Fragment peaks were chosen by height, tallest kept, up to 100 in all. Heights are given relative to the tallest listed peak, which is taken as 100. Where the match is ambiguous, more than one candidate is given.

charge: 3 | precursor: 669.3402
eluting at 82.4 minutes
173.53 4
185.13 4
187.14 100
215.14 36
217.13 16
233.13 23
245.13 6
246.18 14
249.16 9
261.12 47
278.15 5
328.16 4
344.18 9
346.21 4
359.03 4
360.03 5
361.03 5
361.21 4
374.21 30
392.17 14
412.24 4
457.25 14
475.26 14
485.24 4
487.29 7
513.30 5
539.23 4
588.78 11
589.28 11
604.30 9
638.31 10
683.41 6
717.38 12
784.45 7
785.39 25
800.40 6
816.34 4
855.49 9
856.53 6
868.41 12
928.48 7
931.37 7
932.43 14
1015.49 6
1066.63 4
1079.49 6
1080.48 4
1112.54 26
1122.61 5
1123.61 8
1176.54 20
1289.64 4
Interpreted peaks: 246.18: y2 +VK | 361.21: y3 +D | 475.26: y4 +N | 638.31: y5 +Y | 785.39: y6 +F | 932.43: y7 +M[Oxidation] | 1079.49: y8 +F | 1176.54: y9 +P | 588.78: y9^2+ | 1289.64: y10 +L | 215.14: b2 +TL | 344.18: b3 +E | 604.30: b5 +PY | 717.38: b6 +I | 457.25: y4-H2O | 1015.49: y8-CH4SO | 1112.54: y9-CH4SO | 187.14: a2 | 217.13: internal PF-CO | 233.13: internal PY-CO | 245.13: internal PF | 261.12: internal PY | 374.21: internal PYI | 392.17: internal PFM[Oxidation] | 487.29: internal PYIL | 589.28: y9^2+ isotope
Match: TLEPYILPFM[Oxidation]FYNDVK (secure)
Modified residues: oxidation on M10 | Molecular formula: C97H140N18O26S | Calculated mass: 2004.9907 Da | Error: +4.0 ppm | Intensity explained: 77% | Protein: Structural maintenance of chromosomes flexible hinge domain-containing protein 1 (SMCHD1, A6NHR9) | Residues: 1603-1618 | Protein's organism: Homo sapiens

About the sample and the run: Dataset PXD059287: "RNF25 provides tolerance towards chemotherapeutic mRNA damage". Species of origin: Homo sapiens. SILAC HAP1 lysates (RIPA, 500 mM NaCl, sonication) pooled 1:1:1, acetone precipitated, trypsin digested; diGly antibody or TiO2 enrichment, SCX fractionation, StageTips; nanoLC C18 55 cm, DDA top15 HCD on Orbitrap. Proteolysis was carried out with trypsin. These are HCD spectra acquired on Q Exactive Plus.